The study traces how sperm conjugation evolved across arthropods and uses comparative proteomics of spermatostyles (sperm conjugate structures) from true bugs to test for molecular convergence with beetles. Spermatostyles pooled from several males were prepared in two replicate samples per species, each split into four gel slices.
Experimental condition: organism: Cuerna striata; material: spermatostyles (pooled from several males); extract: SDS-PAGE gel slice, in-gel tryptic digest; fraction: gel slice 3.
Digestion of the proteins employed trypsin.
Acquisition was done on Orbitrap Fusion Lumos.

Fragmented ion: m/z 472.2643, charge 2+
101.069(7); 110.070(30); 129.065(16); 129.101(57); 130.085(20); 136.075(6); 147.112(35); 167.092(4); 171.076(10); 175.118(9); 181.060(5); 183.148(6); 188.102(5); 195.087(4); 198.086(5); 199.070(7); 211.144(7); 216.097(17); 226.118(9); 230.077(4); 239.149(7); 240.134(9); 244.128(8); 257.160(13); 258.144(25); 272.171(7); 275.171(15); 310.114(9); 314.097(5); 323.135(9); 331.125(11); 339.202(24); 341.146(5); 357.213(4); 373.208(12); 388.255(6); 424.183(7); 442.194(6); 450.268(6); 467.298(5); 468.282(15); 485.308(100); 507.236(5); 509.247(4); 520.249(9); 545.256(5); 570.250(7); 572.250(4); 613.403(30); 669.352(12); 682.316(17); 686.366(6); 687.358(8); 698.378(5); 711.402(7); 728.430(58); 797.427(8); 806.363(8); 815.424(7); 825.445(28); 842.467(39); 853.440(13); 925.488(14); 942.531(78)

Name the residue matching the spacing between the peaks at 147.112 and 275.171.
Spacing 128.059 -> glutamine (Q), residue mass 128.059.

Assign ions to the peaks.
147.112 = y1, 275.171 = y2, 388.255 = y3, 485.308 = y4, 613.403 = y5, 728.430 = y6, 842.467 = y7, 216.097 = b2, 331.125 = b3, 669.352 = b6, 129.101 = y1-H2O, 130.085 = y1-NH3, 257.160 = y2-H2O, 258.144 = y2-NH3, 467.298 = y4-H2O, 468.282 = y4-NH3, 711.402 = y6-NH3, 825.445 = y7-NH3, 198.086 = b2-H2O, 199.070 = b2-NH3, 314.097 = b3-NH3, 442.194 = b4-NH3, 188.102 = a2, 183.148 = PL-CO internal, 211.144 = PL internal, 230.077 = ND internal, 244.128 = DK internal, 339.202 = PLQ internal

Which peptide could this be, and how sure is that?
TNDKPLQK
Estimated probability: 99%

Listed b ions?
b2, b3 and b6.